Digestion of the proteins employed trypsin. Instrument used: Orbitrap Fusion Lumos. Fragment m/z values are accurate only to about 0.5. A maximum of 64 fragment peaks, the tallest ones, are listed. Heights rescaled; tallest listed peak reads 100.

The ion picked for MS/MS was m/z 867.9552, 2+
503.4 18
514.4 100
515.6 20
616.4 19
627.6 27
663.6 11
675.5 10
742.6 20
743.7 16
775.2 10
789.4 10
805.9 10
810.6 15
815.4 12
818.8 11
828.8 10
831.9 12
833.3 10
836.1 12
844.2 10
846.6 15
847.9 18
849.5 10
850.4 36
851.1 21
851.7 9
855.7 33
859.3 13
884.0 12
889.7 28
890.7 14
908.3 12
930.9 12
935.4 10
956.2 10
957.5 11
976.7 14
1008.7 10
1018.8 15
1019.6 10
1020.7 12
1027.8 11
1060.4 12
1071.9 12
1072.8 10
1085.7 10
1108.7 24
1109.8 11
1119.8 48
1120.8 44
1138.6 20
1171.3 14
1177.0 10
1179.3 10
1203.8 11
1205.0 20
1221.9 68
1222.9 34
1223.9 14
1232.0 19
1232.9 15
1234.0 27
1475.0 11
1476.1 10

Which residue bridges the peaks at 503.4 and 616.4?
The peaks are 113.0 apart, matching leucine or isoleucine (L/I) with residue mass 113.1.

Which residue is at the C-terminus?
Arginine, R.

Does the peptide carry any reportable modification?
Yes, the peptide is modified: oxidation on M2.

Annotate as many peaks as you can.
514.4 -> y4, 627.6 -> y5, 742.6 -> y6, 889.7 -> y7, 1018.8 -> y8, 1119.8 -> y9, 1475.0 -> y12, 503.4 -> b4, 616.4 -> b5, 846.6 -> b7, 1108.7 -> b9, 1221.9 -> b10, 1203.8 -> b10-H2O, 859.3 -> precursor-H2O^2, 515.6 -> y4 13C, 890.7 -> y7 13C, 1109.8 -> b9 13C, 1120.8 -> y9 13C, 1222.9 -> b10 13C, 1476.1 -> y12 13C

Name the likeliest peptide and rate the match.
IM[Oxidation]ELITEFDIPLER
Estimated confidence: 99%
Competing matches: none